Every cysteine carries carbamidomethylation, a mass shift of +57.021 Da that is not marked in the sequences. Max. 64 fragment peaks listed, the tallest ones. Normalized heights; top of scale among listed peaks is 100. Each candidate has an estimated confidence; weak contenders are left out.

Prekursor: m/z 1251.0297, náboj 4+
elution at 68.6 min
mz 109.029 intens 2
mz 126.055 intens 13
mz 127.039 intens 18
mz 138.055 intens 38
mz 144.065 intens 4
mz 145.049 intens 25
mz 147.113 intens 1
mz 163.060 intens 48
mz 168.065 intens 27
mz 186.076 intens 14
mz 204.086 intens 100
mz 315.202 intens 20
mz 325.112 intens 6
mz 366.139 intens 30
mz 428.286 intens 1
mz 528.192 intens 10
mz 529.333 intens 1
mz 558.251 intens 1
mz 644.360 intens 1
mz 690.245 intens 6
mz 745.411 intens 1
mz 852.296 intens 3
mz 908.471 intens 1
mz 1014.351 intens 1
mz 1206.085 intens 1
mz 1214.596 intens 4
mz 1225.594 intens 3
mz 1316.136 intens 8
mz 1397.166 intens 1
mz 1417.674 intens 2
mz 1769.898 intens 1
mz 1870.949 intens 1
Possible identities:
  ESGANVTGFQLVNYTDTIPAK plus an N-glycan near 2774 Da; its composition is open, taking the precursor as the M+2 isotope peak (fairly confident)
Neutral mass: 5000.090 Da
Peak annotations:
mz 109.029 intens 2 = unknown
mz 126.055 intens 13 = unknown
mz 127.039 intens 18 = unknown
mz 138.055 intens 38 = ox HexNAc fragment
mz 144.065 intens 4 = ox HexNAc fragment
mz 145.049 intens 25 = unknown
mz 147.113 intens 1 = y_1
mz 163.060 intens 48 = unknown
mz 168.065 intens 27 = ox HexNAc-2H2O
mz 186.076 intens 14 = ox HexNAc-H2O
mz 204.086 intens 100 = ox HexNAc
mz 315.202 intens 20 = y_3
mz 325.112 intens 6 = unknown
mz 366.139 intens 30 = ox HexHexNAc
mz 428.286 intens 1 = y_4
mz 528.192 intens 10 = ox Hex2HexNAc
mz 529.333 intens 1 = y_5
mz 558.251 intens 1 = b_6
mz 644.360 intens 1 = y_6
mz 690.245 intens 6 = unknown
mz 745.411 intens 1 = y_7
mz 852.296 intens 3 = unknown
mz 908.471 intens 1 = y_8
mz 1014.351 intens 1 = unknown
mz 1206.085 intens 1 = unknown
mz 1214.596 intens 4 = Y1(2+)
mz 1225.594 intens 3 = unknown
mz 1316.136 intens 8 = Y2(2+)
mz 1397.166 intens 1 = Y3(2+)
mz 1417.674 intens 2 = unknown
mz 1769.898 intens 1 = unknown
mz 1870.949 intens 1 = unknown

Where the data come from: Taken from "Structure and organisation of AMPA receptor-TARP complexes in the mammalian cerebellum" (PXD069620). Sample source (organism): Sus scrofa domesticus. Native AMPA receptor complexes were purified from pig cerebellar synaptosomes with a GluA4-selective nanobody and analysed by label-free semi-quantitative proteomics to define core subunit and auxiliary subunit (TARP) composition. Triplicate purifications compared digitonin solubilisation, solubilisation with LMNG, and digitonin solubilisation after immunodepletion of GluA2. Experimental condition: material: cerebellar synaptosome AMPA receptor complexes; treatment: GluA4 nanobody (Nb74) pull-down. The enzyme used for digestion was trypsin. Spectra were recorded on Q Exactive Plus using HCD fragmentation.